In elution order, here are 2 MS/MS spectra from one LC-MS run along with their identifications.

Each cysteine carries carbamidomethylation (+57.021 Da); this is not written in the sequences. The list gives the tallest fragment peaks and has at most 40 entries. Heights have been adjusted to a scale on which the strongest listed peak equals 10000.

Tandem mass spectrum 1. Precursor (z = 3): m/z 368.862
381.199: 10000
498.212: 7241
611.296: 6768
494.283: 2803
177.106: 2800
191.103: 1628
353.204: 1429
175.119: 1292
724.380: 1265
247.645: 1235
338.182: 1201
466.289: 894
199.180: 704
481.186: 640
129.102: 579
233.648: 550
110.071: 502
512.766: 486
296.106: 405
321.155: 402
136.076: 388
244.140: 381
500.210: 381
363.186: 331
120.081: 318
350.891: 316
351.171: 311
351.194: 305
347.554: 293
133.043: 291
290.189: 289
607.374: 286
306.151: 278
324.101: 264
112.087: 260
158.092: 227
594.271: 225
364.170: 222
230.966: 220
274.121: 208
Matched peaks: 110.071 (H immonium) | 112.087 (R-NH3 immonium) | 133.043 (C(cam) immonium) | 136.076 (Y immonium) | 158.092 (y1-NH3) | 175.119 (y1) | 191.103 (b3^2) | 244.140 (b2) | 247.645 (b4^2) | 274.121 (LC internal) | 296.106 (CY-CO internal) | 306.151 (y4^2) | 321.155 (y2-NH3) | 324.101 (CY internal) | 338.182 (y2) | 353.204 (a3) | 363.186 (precursor-NH3^3) | 364.170 (b3-NH3) | 381.199 (b3) | 466.289 (a4) | 481.186 (y3-NH3) | 494.283 (b4) | 498.212 (y3) | 594.271 (y4-NH3) | 611.296 (y4) | 724.380 (y5)
Peptide candidates:
- RSHLLCYR 0.99

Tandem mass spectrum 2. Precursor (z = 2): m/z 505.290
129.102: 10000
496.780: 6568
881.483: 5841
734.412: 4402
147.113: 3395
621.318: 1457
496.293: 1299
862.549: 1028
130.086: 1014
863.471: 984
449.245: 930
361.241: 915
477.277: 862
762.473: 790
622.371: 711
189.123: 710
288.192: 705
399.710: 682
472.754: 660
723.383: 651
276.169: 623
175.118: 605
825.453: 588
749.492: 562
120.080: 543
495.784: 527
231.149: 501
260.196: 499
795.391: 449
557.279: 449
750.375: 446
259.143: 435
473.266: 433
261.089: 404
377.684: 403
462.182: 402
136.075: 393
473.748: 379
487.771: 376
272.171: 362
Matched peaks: 120.080 (F immonium) | 129.102 (y1-H2O) | 130.086 (y1-NH3) | 147.113 (y1) | 259.143 (b2-NH3) | 260.196 (y2) | 261.089 (ME internal) | 276.169 (b2) | 361.241 (y3) | 473.266 (y4-NH3) | 496.293 (precursor-H2O^2) | 496.780 (precursor-NH3^2) | 621.318 (y5) | 734.412 (y6) | 750.375 (b6) | 863.471 (b7) | 881.483 (y7)
Peptide candidates:
- KFIMETLK 0.99

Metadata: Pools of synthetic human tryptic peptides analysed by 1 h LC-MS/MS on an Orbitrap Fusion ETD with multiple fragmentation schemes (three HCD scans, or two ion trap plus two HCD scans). Conditions of this sample: run type: standard. Tandem mass spectra were obtained by HCD. The sample consists of synthetic peptides.